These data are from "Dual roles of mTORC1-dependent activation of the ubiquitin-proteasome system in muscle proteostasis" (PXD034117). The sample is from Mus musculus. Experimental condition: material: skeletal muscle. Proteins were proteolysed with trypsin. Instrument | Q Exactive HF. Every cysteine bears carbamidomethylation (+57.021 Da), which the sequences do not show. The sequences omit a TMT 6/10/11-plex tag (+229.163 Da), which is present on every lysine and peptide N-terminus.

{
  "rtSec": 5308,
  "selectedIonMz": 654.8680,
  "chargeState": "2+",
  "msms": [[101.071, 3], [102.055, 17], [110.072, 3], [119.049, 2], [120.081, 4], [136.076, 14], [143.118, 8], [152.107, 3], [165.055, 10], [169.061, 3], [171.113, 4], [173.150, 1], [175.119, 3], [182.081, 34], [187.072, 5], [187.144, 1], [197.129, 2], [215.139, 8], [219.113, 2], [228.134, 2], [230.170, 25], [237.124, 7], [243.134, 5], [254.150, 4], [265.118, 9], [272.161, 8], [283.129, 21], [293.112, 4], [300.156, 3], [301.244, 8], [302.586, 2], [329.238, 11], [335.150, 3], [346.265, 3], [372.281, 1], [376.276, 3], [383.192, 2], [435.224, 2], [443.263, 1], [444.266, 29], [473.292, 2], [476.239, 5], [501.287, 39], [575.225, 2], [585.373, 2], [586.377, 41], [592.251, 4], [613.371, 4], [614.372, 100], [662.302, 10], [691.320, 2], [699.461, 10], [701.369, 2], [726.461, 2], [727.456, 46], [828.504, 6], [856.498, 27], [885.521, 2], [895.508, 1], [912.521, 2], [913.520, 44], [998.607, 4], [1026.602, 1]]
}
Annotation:
m/z 614.37: b4
m/z 727.46: b5
m/z 913.52: b7
m/z 586.38: a4
m/z 501.29: b3
m/z 182.08: y1
m/z 444.27: b2
m/z 856.50: b6
m/z 230.17: whole tag
m/z 283.13: y2
m/z 102.06: Imm-E
m/z 136.08: Imm-Y
m/z 329.24: b1
m/z 699.46: a5
m/z 265.12: y2-H2O
m/z 143.12: int(GL-CO)
m/z 301.24: a1
m/z 272.16: int(GLT)
m/z 215.14: int(LT)
m/z 828.50: a6
m/z 243.13: int(LE)
m/z 187.07: int(EG)
m/z 171.11: int(GL)
m/z 998.61: a8
m/z 254.15: int(GLT-H2O)
m/z 169.06: int(EG-H2O)
m/z 300.16: int(LEG)
m/z 435.22: y4-H2O
m/z 473.29: a3
m/z 885.52: a7
m/z 197.13: int(LT-H2O)
m/z 187.14: int(LT-CO)
m/z 895.51: b7-H2O
m/z 1026.60: b8
Proposed peptide: VDGLLEGLTY [0.99]
PTMs: only the fixed ones; Chemical formula: C57[13C]4H98N11[15N]O19; Precursor mass error: +3.0 ppm; Intensity explained: 85%; Bonds covered: 9 of 9; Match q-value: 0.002; Protein's organism: Mus musculus; Precursor neutral mass: 1307.721 Da; Order not shown by the fragments: none